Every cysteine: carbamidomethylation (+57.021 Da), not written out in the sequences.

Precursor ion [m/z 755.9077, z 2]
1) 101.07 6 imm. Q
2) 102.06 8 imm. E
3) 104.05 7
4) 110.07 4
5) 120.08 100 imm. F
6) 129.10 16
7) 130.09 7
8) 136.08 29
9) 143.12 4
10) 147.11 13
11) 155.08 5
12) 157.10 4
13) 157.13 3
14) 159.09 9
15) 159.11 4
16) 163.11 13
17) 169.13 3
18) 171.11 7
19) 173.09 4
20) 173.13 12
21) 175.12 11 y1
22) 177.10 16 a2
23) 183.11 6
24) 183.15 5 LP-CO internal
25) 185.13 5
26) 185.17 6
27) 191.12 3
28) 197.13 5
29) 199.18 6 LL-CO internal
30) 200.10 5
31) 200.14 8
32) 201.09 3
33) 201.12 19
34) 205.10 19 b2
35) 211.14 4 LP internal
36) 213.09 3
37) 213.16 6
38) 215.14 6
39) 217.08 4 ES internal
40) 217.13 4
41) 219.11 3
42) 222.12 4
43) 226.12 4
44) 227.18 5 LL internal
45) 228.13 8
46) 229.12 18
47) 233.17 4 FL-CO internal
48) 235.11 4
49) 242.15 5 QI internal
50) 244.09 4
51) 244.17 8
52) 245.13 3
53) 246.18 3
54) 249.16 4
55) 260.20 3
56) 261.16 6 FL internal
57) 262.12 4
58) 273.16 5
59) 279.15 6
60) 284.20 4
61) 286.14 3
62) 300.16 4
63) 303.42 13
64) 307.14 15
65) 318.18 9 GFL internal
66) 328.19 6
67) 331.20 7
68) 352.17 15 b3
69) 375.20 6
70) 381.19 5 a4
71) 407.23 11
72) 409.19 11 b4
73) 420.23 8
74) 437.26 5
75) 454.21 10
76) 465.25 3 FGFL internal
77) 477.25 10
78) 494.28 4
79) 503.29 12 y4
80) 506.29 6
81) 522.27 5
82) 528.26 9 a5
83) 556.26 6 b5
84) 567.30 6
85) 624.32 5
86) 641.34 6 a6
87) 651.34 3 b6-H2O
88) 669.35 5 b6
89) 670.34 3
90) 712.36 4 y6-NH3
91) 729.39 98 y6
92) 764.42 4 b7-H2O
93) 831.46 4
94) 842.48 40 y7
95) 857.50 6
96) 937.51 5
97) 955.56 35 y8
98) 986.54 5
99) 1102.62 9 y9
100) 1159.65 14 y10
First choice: GFFGFLLPESQIR (very high, 99%)
Modified residues: none; Share of listed intensity explained: 51%; Bond coverage: 8 of 12; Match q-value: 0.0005; Measured neutral mass: 1509.801 Da; Order taken from the database: G1-F2, P8-E9, S10-I12

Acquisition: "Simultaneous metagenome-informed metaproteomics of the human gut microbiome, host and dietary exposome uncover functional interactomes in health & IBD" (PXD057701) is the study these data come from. Organisms in this study: Homo sapiens and Mus musculus. Proteolysis: trypsin. The spectra were recorded with HCD fragmentation.